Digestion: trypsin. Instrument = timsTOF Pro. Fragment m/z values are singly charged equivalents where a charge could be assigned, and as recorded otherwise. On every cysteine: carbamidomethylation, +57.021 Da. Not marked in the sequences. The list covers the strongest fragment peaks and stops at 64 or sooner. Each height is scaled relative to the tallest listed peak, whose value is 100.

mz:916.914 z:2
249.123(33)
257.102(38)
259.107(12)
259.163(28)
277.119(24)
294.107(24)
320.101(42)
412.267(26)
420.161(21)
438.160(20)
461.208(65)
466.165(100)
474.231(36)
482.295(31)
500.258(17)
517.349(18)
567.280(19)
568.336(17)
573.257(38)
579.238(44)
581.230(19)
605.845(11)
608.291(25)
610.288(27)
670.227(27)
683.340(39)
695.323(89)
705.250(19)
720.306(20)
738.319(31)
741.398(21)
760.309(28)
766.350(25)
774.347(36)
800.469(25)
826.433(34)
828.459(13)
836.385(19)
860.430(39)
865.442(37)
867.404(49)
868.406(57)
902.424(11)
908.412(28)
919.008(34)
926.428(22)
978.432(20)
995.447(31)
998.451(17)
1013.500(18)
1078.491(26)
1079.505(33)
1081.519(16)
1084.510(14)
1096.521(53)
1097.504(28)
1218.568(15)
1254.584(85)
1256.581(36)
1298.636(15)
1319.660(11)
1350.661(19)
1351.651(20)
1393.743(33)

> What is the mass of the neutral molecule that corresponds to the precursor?
Using (m/z − 1.00728) × 2, the mass is 1831.813 Da.

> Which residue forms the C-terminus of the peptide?
Residue: lysine (K).

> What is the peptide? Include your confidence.
(ac)-M(ox)EFLGTTQTASFCGPK
How sure: 99%

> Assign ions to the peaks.
466.165 -> b3, 579.238 -> b4, 608.291 -> y5, 695.323 -> y6, 766.350 -> y7, 867.404 -> y8, 902.424 -> b8-CH4SO, 908.412 -> p-NH3 2+, 978.432 -> y9-NH3, 995.447 -> y9, 1078.491 -> y10-H2O, 1096.521 -> y10, 1254.584 -> y12, 1350.661 -> y13-NH3

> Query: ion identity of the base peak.
The peak at m/z 466.165 comes from b3, that is, the first 3 residues (MEF), charge 1+.

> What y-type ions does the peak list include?
y5, y6, y7, y8, y9, y10 and y12.